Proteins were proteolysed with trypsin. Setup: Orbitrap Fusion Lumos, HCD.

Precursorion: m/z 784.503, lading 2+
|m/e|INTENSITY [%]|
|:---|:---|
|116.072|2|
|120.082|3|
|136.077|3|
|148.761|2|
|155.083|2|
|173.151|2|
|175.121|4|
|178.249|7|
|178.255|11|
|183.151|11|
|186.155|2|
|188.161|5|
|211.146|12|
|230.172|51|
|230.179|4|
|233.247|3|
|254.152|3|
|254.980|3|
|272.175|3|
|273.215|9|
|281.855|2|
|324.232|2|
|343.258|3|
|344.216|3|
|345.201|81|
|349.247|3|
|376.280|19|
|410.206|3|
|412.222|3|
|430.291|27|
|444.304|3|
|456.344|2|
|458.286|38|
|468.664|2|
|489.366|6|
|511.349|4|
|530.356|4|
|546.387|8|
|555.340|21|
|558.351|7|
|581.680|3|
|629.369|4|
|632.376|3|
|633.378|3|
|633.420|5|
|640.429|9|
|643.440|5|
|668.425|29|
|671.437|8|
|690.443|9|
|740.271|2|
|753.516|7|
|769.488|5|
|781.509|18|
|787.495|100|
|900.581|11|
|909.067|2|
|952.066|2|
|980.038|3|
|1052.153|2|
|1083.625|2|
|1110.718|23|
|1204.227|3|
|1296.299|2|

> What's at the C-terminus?
That is lysine (K).

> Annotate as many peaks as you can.
376.280 [y1], 489.366 [y2], 546.387 [y3], 633.420 [y4], 690.443 [y5], 787.495 [y6], 900.581 [y7], 1110.718 [y9], 345.201 [b1], 458.286 [b2], 555.340 [b3], 668.425 [b4], 781.509 [b5], 769.488 [y6-18], 430.291 [a2], 640.429 [a4], 753.516 [a5], 155.083 [PG internal], 183.151 [IP-28 internal], 211.146 [IP internal], 324.232 [IPI internal], 412.222 [PGSGL internal], 230.172 [whole tag]

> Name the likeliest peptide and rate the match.
[+229.1629]-DIPIIPGSGLK[+229.1629]
Probability correct: 99%

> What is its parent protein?
Elongation factor Tu (tuf, B8G1W4), residues 167 to 177.

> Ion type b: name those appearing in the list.
b1, b2, b3, b4 and b5.